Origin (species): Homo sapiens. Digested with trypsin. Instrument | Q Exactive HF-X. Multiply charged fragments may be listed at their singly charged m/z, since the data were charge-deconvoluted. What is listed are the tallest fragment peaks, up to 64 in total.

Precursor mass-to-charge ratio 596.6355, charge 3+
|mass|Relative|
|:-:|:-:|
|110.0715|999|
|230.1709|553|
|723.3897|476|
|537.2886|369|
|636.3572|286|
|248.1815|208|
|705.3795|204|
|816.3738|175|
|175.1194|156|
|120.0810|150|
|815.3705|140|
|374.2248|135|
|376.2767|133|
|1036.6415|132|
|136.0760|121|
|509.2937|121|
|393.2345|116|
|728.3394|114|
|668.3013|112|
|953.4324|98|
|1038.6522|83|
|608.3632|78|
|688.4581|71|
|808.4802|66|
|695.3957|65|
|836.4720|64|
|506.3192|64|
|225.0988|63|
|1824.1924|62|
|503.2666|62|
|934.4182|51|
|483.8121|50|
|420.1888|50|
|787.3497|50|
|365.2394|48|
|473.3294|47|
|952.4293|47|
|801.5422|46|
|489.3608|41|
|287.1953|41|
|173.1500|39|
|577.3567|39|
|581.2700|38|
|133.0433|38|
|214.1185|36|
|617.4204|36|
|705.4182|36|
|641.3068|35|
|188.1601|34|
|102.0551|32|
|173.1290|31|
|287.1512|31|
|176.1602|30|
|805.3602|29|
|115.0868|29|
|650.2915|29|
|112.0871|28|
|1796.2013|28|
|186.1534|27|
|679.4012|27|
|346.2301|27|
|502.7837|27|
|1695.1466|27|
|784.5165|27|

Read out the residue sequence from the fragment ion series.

From precursor m/z 596.6355 and charge 3+, the neutral mass comes to 1786.885 Da.

From a start of water plus a proton (19.018), the y ions read from the C-terminal end:
y(n) 641.3068: +622.2890 = a gap, not read here
y(n) 728.3394: +87.0326 = S
y(n) 815.3705: +87.0311 = S
y(n) 952.4293: +137.0588 = H
What remains between the final y ion and the whole peptide (MH+)? 835.46 = a gap, not read here

b ladder as read from the N-terminus, with a proton (1.007) as the base:
b1 287.1953: +286.1880 = G with the terminal +229.16
b2 374.2248: +87.0295 = S
b3 537.2886: +163.0638 = Y
b4 636.3572: +99.0686 = V
b5 723.3897: +87.0325 = S
b6 836.4720: +113.0823 = L/I

Combined: [TMT6plex]-GSYVSLHSS(622.2890 Da). These steps give only the mass of each gap. I and L are not distinguished.

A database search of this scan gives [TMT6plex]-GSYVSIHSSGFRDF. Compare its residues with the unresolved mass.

622.2890 Da is GFRDF, whose residues add up to 622.286.
Whole peptide: calculated 1786.884 Da, measured 1786.885.

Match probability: 0.99
Assigned peaks:
641.3068  y5+
728.3394  y6+
815.3705  y7+
952.4293  y8+
287.1953  b1+
374.2248  b2+
537.2886  b3+
636.3572  b4+
723.3897  b5+
836.4720  b6+
420.1888  y3-NH3+
934.4182  y8-H2O+
705.3795  b5-H2O+
346.2301  a2+
509.2937  a3+
608.3632  a4+
695.3957  a5+
808.4802  a6+
225.0988  HS internal
110.0715  H immonium
112.0871  R-NH3 immonium
120.0810  F immonium
136.0760  Y immonium
230.1709  tag ion